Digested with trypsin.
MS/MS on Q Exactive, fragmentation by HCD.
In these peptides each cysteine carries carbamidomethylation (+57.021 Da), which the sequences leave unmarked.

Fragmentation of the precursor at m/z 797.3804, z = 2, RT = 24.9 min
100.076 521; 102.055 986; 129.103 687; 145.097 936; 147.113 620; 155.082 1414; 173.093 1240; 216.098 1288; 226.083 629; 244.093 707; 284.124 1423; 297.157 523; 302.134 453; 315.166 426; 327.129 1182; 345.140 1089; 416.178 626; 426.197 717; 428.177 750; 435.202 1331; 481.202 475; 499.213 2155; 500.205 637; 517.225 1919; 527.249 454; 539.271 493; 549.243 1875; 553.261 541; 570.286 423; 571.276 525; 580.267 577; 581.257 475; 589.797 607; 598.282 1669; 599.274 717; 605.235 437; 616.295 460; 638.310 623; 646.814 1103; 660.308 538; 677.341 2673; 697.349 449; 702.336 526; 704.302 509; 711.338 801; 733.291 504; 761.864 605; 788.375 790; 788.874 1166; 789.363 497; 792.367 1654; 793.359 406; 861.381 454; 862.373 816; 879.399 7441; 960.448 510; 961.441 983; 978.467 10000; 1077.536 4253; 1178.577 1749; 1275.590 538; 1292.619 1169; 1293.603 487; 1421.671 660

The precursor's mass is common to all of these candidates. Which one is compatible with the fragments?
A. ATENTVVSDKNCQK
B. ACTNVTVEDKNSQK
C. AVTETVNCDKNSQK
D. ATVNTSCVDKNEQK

A: ATENTVVSDKNCQK. b and y ions with a match: 21 for A, 3 for B, 4 for C and 6 for D.

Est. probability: 99%
Interpreted peaks: y8 (978.467), y7 (879.399), y9 (1077.536), y5 (677.341), b5-H2O (499.213), b5 (517.225), y4 (549.243), y10 (1178.577), b6-H2O (598.282), y6 (792.367), b3-H2O (284.124), b2-H2O (155.082), y3 (435.202), int(NT) (216.098), b2 (173.093), int(TEN-H2O) (327.129), y11 (1292.619), prec-NH3^2 (788.874), y11^2 (646.814), int(TEN) (345.140), imm(E) (102.055), y8-NH3 (961.441), a2 (145.097), y7-NH3 (862.373), y12^2 (711.338), prec-H2O^2 (788.375), int(EN) (244.093), y1-H2O (129.103), y12 (1421.671), int(EN-H2O) (226.083), b4 (416.178), y11-NH3^2 (638.310), y1 (147.113), y10^2 (589.797), y13^2 (761.864), y11-NH3 (1275.590), y12-H2O^2 (702.336), b11-H2O^2 (571.276), int(NTV-H2O) (297.157), y8-H2O (960.448), y9^2 (539.271), b6 (616.295), y7-H2O (861.381), b3 (302.134), b7-H2O (697.349), int(NTV) (315.166)